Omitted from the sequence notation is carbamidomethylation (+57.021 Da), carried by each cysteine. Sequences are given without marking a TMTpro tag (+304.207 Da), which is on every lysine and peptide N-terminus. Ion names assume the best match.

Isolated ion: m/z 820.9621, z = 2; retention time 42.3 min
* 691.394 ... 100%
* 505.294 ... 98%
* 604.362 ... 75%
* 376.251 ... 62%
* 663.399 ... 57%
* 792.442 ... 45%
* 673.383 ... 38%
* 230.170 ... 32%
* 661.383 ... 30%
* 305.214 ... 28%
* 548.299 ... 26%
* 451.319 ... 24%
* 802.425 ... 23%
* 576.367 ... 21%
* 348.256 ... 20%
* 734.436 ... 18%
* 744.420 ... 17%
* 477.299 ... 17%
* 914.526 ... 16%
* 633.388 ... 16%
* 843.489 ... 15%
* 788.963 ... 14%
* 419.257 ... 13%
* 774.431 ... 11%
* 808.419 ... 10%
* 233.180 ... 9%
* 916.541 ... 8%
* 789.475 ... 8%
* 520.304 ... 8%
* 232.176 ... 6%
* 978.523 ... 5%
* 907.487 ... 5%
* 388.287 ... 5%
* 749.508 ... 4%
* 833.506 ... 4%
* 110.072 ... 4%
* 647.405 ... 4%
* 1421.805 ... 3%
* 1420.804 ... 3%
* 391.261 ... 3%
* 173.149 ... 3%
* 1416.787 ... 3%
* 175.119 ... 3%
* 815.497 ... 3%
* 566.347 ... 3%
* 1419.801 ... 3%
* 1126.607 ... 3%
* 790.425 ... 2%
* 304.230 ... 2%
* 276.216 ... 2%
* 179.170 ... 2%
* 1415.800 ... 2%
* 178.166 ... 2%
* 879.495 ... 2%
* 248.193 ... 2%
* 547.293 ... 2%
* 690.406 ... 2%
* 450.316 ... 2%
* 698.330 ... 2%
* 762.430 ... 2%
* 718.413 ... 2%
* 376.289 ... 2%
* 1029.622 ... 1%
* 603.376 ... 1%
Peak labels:
tag ion 305.214
a1 391.261
b1 419.257
y1 451.319
a2 520.304
b2 548.299
y2 566.347
a3 633.388
b3 661.383
y3 663.399
y4 734.436
b4-CH4SO 744.420
prec-CH4SO(2+) 788.963
b4 808.419
y5-H2O 815.497
y5 833.506
b5-CH4SO 843.489
a5 879.495
b5 907.487
b6-CH4SO 914.526
y6-CH4SO 916.541
b6 978.523
y7-CH4SO 1029.622
b8-CH4SO 1126.607
Top hit: NEIM[Oxidation]VAPDK 0.99
PTMs: oxidation on M4 | Mass error: -0.2 ppm | Protein match: Dynein light chain roadblock-type 1 (DYNLRB1, Q9NP97) | Position in protein: 76-84 | Order taken from the database: none

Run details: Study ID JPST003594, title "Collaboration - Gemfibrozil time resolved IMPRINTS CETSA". The sample comes from Homo sapiens. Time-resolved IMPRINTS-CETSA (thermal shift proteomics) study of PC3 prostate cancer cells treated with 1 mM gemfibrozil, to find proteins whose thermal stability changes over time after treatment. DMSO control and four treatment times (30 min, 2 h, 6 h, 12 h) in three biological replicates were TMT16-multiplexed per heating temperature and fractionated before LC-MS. PC3 cells treated with gemfibrozil or DMSO, heat-challenged at several temperatures, soluble proteins digested, TMT16 labelled and pooled per temperature, fractionated offline, analysed on a Q Exactive. Recorded for this sample: strain: PC3; fraction: 7. The digesting enzyme was trypsin. Fragmentation: HCD; instrument: Q Exactive.